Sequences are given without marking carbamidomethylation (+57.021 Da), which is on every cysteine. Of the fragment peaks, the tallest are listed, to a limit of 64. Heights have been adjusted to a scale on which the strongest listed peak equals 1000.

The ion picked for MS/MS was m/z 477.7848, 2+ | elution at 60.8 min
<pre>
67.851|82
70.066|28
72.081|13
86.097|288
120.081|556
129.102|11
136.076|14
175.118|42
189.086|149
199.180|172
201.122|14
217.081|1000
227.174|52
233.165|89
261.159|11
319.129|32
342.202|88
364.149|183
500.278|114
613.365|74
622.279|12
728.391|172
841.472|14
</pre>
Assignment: LLDLPLDR 99%
Modifications: none
Formula: C43H75N11O13
Precursor error: +0.5 ppm
Explained intensity: 33%
Observed mass: 953.555 Da
Order taken from the database: P5-D7
Fragment matches:
<pre>
67.851|82 [none]
70.066|28 [immonium P]
72.081|13 [none]
86.097|288 [immonium L/I]
120.081|556 [none]
129.102|11 [none]
136.076|14 [none]
175.118|42 [y1]
189.086|149 [none]
199.180|172 [a2]
201.122|14 [none]
217.081|1000 [none]
227.174|52 [b2]
233.165|89 [none]
261.159|11 [none]
319.129|32 [none]
342.202|88 [b3]
364.149|183 [none]
500.278|114 [y4]
613.365|74 [y5]
622.279|12 [none]
728.391|172 [y6]
841.472|14 [y7]
</pre>

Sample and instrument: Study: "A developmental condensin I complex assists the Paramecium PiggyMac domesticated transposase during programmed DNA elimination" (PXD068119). Derived from Paramecium tetraurelia. The protein sample was treated with trypsin for digestion. Acquired on timsTOF Pro 2.